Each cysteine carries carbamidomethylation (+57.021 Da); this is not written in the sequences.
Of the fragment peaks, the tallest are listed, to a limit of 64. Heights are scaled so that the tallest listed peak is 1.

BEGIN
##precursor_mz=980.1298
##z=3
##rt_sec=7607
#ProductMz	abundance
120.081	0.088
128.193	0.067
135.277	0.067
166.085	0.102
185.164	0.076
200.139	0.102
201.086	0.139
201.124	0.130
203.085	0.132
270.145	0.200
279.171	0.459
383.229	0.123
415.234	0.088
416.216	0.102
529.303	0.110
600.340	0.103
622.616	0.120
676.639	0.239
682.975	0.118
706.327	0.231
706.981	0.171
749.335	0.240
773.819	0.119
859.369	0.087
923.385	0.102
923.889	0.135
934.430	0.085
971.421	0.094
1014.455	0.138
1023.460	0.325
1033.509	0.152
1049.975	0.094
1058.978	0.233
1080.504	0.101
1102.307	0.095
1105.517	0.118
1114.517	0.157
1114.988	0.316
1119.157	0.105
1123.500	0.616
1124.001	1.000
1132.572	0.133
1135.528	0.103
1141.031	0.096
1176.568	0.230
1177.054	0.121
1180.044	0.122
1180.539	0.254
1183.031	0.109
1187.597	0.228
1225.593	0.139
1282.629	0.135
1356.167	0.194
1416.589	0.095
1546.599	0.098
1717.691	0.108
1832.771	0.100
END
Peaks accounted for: y1+ +F 166.085, y2+ +L 279.171, b2+ +IS 201.124, b5+ +SIQ 529.303, b6+ +A 600.340, b14+ 1282.629, b21++ 1023.460, b22++ +A 1058.978, b23++ +E 1123.500, b24++ +I 1180.044, b3-H2O+ 270.145, b4-H2O+ 383.229, b21-H2O++ 1014.455, b22-H2O++ 1049.975, b23-NH3++ 1114.988, internal SSIQ 416.216, imm. F 120.081, b23++ M+1 1124.001, b24++ M+1 1180.539
Sequence: ISSIQATTAAGSGHPTSCCSAAEIMAVLF
How sure: strong, 90%
Modified residues: only the fixed ones
Molecular formula: C123H200N34O43S3
Cleavages seen: 10 of 28
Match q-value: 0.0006
Protein: Transketolase (TKT, P29401)
Taxon: Homo sapiens
Observed mass: 2937.368 Da
Termini: one end was not made by the enzyme

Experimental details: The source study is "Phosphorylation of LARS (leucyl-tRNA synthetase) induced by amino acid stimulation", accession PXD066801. Species of origin: Homo sapiens. Sample details: strain: HEK293T; material: cells; genotype: overexpression of FLAG-tagged LARS; extract: anti-FLAG affinity purification, in-gel digest of LARS band. Protein cleavage by trypsin. The mass spectrometer used for acquisition was Orbitrap Eclipse.